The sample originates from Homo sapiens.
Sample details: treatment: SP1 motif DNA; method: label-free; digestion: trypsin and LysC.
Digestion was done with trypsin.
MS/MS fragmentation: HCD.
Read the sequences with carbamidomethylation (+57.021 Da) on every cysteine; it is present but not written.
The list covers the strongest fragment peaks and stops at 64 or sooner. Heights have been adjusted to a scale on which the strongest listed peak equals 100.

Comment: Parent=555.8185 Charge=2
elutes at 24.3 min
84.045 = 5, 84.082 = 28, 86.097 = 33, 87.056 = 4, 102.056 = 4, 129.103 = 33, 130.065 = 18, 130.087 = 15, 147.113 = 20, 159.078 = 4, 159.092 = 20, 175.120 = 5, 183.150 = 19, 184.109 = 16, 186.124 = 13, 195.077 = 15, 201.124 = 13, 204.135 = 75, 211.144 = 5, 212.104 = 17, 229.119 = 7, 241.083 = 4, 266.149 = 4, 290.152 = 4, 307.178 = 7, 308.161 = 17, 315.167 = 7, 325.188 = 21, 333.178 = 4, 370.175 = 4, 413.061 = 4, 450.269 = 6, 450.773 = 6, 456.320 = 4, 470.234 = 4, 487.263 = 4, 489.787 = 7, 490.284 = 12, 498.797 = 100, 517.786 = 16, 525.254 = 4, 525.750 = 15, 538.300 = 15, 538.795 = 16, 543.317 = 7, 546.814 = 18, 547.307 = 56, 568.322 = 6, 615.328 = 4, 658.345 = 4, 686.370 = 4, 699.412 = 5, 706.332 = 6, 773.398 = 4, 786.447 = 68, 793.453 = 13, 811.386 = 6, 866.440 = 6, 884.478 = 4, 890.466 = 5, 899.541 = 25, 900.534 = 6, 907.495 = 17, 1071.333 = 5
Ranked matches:
* NPISRPLEGK (99%)
Modifications: none
Chemical formula: C48H83N15O15
Share of listed intensity explained: 77%
Source protein: Nucleolar protein 8 (NOL8, Q76FK4)
Protein's organism: Homo sapiens
Observed mass: 1109.622 Da
Order not shown by the fragments: P6-L7
Marked peaks: [(84.045, "E-18 immonium"), (84.082, "K-17 immonium"), (86.097, "L/I immonium"), (87.056, "a1"), (102.056, "E immonium"), (129.103, "y1-18"), (130.087, "y1-17"), (147.113, "y1"), (183.150, "internal-PI-28"), (184.109, "a2"), (186.124, "y2-18"), (195.077, "b2-17"), (201.124, "internal-IS"), (204.135, "y2"), (211.144, "internal-PI"), (212.104, "b2"), (307.178, "b3-18"), (308.161, "b3-17"), (315.167, "y3-18"), (325.188, "b3"), (333.178, "y3"), (450.269, "y8(2+)"), (450.773, "y8(2+) M+1"), (489.787, "y9-18(2+)"), (490.284, "y9-17(2+)"), (498.797, "y9(2+)"), (543.317, "y5"), (546.814, "p-18(2+)"), (547.307, "p-17(2+)"), (568.322, "b5"), (699.412, "y6"), (786.447, "y7"), (890.466, "b8-17"), (899.541, "y8"), (907.495, "b8")]